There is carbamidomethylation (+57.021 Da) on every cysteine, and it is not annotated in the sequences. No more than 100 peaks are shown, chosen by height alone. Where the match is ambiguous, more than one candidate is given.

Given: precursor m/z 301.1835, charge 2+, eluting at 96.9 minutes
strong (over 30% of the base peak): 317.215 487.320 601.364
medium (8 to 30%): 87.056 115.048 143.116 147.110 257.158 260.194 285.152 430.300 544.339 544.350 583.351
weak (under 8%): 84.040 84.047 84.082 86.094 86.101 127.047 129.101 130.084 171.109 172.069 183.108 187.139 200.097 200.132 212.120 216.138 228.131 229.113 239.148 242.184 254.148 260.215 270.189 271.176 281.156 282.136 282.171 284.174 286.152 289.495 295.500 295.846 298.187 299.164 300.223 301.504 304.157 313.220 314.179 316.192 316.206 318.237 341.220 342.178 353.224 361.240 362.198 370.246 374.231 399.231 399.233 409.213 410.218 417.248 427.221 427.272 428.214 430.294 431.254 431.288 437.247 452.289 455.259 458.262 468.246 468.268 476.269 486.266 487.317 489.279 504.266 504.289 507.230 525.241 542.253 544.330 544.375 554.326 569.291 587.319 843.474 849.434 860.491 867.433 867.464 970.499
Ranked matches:
1) GGGIGLK (confidence 99%)
Formula: C26H48N8O8 | Monoisotopic mass: 600.3595 Da | Precursor error: -11.7 ppm | Share of listed intensity explained: 68% | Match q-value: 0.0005 | Organism: Helicobacter pylori
Assigned peaks:
y5 487.320
p 601.364
y3 317.215
a4 257.158
y4 430.300
b2 115.048
y2 260.194
b4 285.152
y1 147.110
a2 87.056
y6 544.350
GGI internal 228.131
y1-NH3 130.084
L/I immonium 86.094
b3 172.069
b5 342.178
y1-H2O 129.101
y2-H2O 242.184
b6 455.259
a5 314.179
b4 iso1 286.152
b6-H2O 437.247

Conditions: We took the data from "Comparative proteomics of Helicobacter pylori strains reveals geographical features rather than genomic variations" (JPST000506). The sample: organism: Helicobacter pylori. Enzyme used for proteolysis: trypsin.